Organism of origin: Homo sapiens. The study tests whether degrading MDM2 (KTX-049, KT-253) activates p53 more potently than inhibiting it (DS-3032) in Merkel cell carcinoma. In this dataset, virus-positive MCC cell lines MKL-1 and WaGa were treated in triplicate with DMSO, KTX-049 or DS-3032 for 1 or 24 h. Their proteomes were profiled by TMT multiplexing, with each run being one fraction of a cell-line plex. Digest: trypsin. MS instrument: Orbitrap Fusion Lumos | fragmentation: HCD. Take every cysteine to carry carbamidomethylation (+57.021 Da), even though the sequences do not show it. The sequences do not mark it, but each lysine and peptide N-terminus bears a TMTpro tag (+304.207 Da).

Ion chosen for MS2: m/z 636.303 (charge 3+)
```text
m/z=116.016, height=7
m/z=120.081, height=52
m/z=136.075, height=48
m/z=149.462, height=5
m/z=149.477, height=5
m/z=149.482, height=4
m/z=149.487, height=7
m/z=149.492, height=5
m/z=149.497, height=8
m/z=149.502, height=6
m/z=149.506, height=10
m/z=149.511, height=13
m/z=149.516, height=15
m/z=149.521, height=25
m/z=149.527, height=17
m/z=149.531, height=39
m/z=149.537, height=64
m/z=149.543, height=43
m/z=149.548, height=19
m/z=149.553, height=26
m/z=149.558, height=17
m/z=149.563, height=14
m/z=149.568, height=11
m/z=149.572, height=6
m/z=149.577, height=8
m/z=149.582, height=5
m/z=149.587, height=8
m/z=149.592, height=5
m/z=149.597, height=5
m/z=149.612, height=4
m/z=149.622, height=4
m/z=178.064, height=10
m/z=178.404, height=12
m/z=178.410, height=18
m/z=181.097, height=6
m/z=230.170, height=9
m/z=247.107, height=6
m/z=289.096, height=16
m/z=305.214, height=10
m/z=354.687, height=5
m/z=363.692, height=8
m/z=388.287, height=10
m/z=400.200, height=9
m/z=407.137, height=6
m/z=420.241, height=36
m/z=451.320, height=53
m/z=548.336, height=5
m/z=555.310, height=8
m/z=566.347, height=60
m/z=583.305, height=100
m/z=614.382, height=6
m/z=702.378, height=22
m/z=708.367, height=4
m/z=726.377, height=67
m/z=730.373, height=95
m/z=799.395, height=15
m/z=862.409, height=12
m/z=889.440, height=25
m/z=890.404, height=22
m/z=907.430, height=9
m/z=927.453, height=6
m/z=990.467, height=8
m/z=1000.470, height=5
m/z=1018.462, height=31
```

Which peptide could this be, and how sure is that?
DYFCQYCDK, 0.99

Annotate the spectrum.
451.320 y1, 566.347 y2, 726.377 y3, 363.692 y3^2, 889.440 y4, 420.241 b1, 583.305 b2, 730.373 b3, 890.404 b4, 1018.462 b5, 548.336 y2-H2O, 708.367 y3-H2O, 354.687 y3-H2O^2, 555.310 a2, 702.378 a3, 862.409 a4, 990.467 a5, 289.096 internal CQ, 120.081 imm F, 136.075 imm Y, 305.214 tag ion